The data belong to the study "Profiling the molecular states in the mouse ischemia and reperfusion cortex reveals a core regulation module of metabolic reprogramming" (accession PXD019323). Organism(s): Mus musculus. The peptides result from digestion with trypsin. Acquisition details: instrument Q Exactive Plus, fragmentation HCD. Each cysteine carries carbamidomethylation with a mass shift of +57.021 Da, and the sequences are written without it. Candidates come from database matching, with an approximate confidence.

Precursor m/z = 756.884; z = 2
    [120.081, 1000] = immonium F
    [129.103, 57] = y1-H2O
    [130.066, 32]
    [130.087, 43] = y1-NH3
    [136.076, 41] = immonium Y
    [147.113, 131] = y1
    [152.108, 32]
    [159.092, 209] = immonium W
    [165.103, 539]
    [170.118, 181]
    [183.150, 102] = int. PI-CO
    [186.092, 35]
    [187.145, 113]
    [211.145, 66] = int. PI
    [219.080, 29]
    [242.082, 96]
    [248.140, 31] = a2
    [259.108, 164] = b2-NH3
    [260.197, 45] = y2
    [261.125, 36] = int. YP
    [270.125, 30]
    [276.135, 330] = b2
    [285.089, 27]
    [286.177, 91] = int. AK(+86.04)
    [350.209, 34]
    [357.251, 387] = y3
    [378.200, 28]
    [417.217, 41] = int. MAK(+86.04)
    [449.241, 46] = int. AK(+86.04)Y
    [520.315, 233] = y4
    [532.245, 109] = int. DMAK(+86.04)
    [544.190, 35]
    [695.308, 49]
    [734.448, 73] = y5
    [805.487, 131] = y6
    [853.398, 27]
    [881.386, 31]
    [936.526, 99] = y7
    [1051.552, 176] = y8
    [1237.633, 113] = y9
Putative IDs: {"FQWDMAK(+86.04)YPIK": "90%"}
Mods: hydroxyisobutyrylation on K7
Formula: C73H105N15O18S
Backbone bonds with an ion: 9 of 10
Protein match: V-type proton ATPase subunit C 1 (Atp6v1c1, Q9Z1G3)
Observed mass: 1511.753 Da